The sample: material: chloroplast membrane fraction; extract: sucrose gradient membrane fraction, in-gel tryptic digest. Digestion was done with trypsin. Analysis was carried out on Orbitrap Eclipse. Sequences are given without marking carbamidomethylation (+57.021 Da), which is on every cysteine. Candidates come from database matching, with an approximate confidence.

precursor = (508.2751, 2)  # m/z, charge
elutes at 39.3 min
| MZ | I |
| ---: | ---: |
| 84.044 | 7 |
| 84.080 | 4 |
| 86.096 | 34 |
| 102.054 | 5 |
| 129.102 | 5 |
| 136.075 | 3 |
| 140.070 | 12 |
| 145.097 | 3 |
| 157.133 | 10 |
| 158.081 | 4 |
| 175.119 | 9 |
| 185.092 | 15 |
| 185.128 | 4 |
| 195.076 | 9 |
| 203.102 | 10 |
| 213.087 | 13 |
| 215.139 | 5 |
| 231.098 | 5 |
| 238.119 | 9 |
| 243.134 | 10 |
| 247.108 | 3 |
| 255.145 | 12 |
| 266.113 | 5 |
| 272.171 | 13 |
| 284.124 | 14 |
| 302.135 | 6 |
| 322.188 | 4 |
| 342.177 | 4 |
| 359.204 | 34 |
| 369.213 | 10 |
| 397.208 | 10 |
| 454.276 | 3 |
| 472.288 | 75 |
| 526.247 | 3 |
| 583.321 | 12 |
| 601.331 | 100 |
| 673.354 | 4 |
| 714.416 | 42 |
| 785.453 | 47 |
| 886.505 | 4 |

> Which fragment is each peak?
y1 +R 175.12; y2 +P 272.17; y3 +S 359.20; y4 +L 472.29; y5 +E 601.33; y6 +L 714.42; y7 +A 785.45; y8 +T 886.51; b2 +ET 231.10; b3 +A 302.14; y2-NH3 255.15; y3-NH3 342.18; y4-H2O 454.28; y5-H2O 583.32; b2-H2O 213.09; b3-H2O 284.12; b4-H2O 397.21; b5-H2O 526.25; a1 102.05; a2 203.10; int. AL-CO 157.13; int. SP 185.09; int. AL 185.13; int. LE-CO 215.14; int. LE 243.13; Imm-E-H2O 84.04; Imm-L/I 86.10

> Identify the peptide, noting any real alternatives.
1. ETALELSPR, very high, 99%

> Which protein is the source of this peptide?
Embryo defective 1273 (KIW84_063013, A0A9D4W8Z4, Pisum sativum), residues 164 to 172.

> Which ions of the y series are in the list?
y1, y2, y3, y4, y5, y6, y7 and y8.

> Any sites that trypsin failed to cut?
There are none.